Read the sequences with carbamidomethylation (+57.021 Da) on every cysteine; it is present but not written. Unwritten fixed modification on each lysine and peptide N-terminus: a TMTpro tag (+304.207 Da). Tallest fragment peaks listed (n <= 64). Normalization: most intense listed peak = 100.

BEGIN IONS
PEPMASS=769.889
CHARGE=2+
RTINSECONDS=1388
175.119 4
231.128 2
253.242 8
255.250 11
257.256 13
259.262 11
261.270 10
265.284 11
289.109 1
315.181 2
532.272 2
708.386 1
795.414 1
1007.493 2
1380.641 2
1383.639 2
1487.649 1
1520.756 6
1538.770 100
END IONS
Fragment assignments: {"y1 +R": 175.119, "b4": 708.386, "b5 +S": 795.414, "b7 +PD": 1007.493, "y3-18": 315.181, "precursor": 1538.770}
Plausible peptides: {"STSQSPDAQASR": "90%"}
Mods: only the fixed ones
Formula: C55[13C]7H104N18[15N]2O25
Explained intensity: 58%
Backbone bonds with an ion: 4 of 11
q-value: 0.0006
Measured neutral mass: 1537.763 Da

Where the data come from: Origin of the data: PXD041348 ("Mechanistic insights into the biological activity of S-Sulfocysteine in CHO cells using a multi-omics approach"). Species: Cricetulus griseus. Recorded for this sample: run type: fraction series; strain: CHO-K1 GS; material: cells; extract: tryptic peptides, high pH reversed-phase fraction; fraction: fraction 1. Protease: trypsin. Spectra were acquired on timsTOF Pro.